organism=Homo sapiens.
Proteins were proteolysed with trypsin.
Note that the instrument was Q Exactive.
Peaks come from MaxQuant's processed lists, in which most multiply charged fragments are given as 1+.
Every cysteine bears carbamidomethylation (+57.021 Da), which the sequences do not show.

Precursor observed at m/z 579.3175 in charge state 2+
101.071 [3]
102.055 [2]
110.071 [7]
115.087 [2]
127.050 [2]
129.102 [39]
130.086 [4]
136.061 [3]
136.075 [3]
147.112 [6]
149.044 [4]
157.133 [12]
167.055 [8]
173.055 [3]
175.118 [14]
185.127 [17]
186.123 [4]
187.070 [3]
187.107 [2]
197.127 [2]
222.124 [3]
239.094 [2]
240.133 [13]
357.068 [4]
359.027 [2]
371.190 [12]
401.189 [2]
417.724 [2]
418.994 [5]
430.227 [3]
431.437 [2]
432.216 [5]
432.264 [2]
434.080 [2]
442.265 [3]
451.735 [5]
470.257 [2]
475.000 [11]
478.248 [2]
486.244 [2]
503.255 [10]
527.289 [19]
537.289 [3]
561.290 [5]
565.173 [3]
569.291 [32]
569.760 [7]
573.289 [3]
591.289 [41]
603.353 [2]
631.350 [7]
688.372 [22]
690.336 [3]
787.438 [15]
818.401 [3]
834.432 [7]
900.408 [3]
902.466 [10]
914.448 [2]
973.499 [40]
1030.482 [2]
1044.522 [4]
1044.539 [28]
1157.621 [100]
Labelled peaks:
  102.055 imm. E
  157.133 a2
  175.118 y1
  185.127 b2
  371.190 b4
  432.216 y4
  442.265 a5
  451.735 y9++
  470.257 b5
  478.248 y10-H2O++
  503.255 y5
  631.350 y6
  688.372 y7
  787.438 y8
  902.466 y9
  973.499 y10
  1044.539 y11
  1157.621 precursor
Suggested sequence: LAADVGKAGAER (0.99)
Modified residues: none
Backbone bonds with an ion: 9 of 11
Protein match: ADP/ATP translocase 2 (SLC25A5, P05141)
Precursor neutral mass: 1156.620 Da
Residues the ladder does not order: G9-E11